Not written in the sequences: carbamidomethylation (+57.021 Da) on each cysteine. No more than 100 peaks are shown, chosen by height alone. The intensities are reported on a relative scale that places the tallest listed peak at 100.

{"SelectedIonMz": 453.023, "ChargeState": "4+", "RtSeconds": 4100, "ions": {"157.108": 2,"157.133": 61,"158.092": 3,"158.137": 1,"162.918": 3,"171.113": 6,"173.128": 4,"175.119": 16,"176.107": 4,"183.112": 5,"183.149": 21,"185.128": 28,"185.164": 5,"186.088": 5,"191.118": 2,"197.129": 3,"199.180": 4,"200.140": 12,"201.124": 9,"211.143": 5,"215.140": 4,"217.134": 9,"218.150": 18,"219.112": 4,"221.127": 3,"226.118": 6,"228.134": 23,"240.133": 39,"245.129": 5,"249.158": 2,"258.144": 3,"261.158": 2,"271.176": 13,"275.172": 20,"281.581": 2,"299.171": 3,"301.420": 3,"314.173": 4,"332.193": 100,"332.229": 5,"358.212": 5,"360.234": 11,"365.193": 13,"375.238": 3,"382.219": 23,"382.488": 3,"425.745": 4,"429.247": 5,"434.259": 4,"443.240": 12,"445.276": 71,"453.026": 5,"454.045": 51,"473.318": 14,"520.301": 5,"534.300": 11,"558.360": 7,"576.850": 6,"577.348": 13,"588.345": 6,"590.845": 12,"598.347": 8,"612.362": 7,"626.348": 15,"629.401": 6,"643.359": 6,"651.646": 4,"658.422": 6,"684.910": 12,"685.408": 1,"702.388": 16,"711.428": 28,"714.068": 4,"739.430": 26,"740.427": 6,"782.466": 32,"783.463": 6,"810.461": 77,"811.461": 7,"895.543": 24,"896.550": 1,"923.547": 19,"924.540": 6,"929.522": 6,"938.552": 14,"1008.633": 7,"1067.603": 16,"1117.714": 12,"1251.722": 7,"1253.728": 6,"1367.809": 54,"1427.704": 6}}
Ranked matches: {"ALEKPQRPFLAILGGAK": "secure, 99%"}
Modifications: none
Elemental formula: C84H141N23O21
Theoretical neutral mass: 1808.0672 Da
Cleavages seen: 10 of 16
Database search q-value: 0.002
Observed mass: 1808.063 Da
Cleavage: one end was not made by the enzyme
Residues whose order the peaks leave open: A1-L2, P5-F9, A16-K17
Labelled peaks: a2 157.13, a2 isotope 158.14, LG internal 171.11, b2 185.13, GGA internal 186.09, y2-H2O 200.14, y2-NH3 201.12, PF-CO internal 217.13, y2 218.15, PQ internal 226.12, LGG internal 228.13, PF internal 245.13, y3-NH3 258.14, b5-H2O++ 261.16, y3 275.17, LGGA internal 299.17, b3 314.17, y4 332.19, PFL internal 358.21, PQR internal 382.22, PFLA internal 429.25, y5 445.28, precursor++++ 453.03, b9++ 534.30, y6 558.36, b10++ 590.85, y7 629.40, b9 1067.60, b11 1251.72, y12-NH3 1253.73, y13 1367.81

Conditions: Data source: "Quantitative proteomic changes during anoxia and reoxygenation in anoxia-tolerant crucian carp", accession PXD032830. Recorded for this sample: organism: Carassius carassius. Digestion: trypsin. The instrument used was Q Exactive.